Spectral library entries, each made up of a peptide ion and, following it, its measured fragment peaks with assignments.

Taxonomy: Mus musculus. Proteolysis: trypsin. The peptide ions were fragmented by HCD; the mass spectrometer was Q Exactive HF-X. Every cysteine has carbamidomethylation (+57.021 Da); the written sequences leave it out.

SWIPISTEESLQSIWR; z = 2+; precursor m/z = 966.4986
101.072, 7 <Imm-Q>
120.081, 9
129.103, 6
136.076, 10
175.119, 10 <y1>
183.150, 28 <int. IP-CO>
187.087, 5
193.098, 6
201.124, 6 <int. IS>
211.145, 16 <int. IP>
221.093, 5
246.124, 21 <a2>
270.145, 5
274.119, 100 <b2>
298.177, 10 <int. PIS>
303.911, 6
303.955, 6
361.197, 10 <y2>
387.205, 9 <b3>
561.318, 11 <y4>
689.374, 8 <y5>
764.891, 6 <y13-NH3 2+>
773.399, 45 <y13 2+>
802.453, 7 <y6>
829.937, 7 <y14 2+>
830.448, 9
889.496, 11 <y7>
909.483, 6
957.508, 7 <p-H2O 2+>
986.526, 5
1018.525, 13 <y8>
1021.548, 6
1138.697, 8
1139.716, 8
1147.585, 9 <y9>
1148.568, 5
1248.627, 11 <y10>
1335.658, 30 <y11>
1486.861, 11
1545.796, 43 <y13>
Confidence in the match: firm